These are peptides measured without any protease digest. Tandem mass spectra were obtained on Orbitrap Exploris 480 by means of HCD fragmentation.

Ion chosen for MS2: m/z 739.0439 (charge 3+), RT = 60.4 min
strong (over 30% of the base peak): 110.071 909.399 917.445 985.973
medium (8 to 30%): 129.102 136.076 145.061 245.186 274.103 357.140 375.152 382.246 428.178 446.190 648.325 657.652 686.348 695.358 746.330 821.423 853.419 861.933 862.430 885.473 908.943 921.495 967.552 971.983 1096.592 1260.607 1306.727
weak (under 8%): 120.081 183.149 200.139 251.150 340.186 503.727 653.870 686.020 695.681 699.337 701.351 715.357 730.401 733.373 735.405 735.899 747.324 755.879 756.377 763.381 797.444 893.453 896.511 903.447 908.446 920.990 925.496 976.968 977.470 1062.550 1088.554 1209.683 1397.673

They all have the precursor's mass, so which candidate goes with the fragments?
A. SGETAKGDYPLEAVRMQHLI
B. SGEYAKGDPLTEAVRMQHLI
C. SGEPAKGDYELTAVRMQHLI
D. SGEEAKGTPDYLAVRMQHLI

A, peptide SGETAKGDYPLEAVRMQHLI.

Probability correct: 0.99
Fragment assignments:
ion	m/z
Imm-H	110.07
Imm-Y	136.08
b2	145.06
int(AK)	200.14
y2	245.19
int(HL)	251.15
b3	274.10
int(PLE)	340.19
b4-H2O	357.14
b4	375.15
y3	382.25
b5-H2O	428.18
b5	446.19
b10++	503.73
y11++	653.87
prec-NH3+++	733.37
y12++	735.41
y12++ iso1	735.90
b8	746.33
y6	797.44
y14++	821.42
b16++	853.42
y15++	885.47
y7	896.51
b17-H2O++	908.45
b17-NH3++	908.94
b9	909.40
b17++	917.45
y16++	920.99
y16++ iso1	921.50
y8	967.55
b18-H2O++	976.97
b18-NH3++	977.47
b18++	985.97
y9	1096.59
y10	1209.68
y11	1306.73